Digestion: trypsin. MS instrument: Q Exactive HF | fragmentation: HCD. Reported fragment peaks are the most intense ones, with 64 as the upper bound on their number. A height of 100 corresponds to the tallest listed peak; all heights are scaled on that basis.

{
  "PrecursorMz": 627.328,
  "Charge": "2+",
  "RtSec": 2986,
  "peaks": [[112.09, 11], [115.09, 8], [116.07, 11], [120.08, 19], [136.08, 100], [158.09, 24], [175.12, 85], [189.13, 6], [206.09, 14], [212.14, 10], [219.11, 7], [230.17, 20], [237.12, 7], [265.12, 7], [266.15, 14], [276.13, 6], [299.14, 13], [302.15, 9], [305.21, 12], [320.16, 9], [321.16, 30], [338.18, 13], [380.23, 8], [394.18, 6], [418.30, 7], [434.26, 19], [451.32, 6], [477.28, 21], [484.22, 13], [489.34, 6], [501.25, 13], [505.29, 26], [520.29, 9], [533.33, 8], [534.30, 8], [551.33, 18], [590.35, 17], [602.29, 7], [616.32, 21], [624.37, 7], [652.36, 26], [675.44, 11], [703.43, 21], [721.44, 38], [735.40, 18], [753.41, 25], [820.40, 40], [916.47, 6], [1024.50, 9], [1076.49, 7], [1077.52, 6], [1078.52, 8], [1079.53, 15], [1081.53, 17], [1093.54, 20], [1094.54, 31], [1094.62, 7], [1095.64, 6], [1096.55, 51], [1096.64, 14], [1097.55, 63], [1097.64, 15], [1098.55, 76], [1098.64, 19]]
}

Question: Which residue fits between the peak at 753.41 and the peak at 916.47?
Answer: The spacing of 163.06 matches tyrosine (Y), whose residue mass is 163.06.

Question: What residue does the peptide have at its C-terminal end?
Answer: Arginine (R).

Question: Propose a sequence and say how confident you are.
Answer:
- [TMTpro]-EAFTYYR: 0.99

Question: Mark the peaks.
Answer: 112.09: imm. R-NH3; 120.08: imm. F; 136.08: imm. Y; 158.09: y(1)-NH3; 175.12: y(1); 219.11: int. AF; 237.12: int. TY-CO; 265.12: int. TY; 302.15: int. AFT-H2O; 305.21: tag ion; 320.16: int. AFT; 321.16: y(2)-NH3; 338.18: y(2); 434.26: b(1); 484.22: y(3)-NH3; 501.25: y(3); 505.29: b(2); 602.29: y(4); 624.37: a(3); 652.36: b(3); 735.40: b(4)-H2O; 753.41: b(4); 820.40: y(6); 916.47: b(5)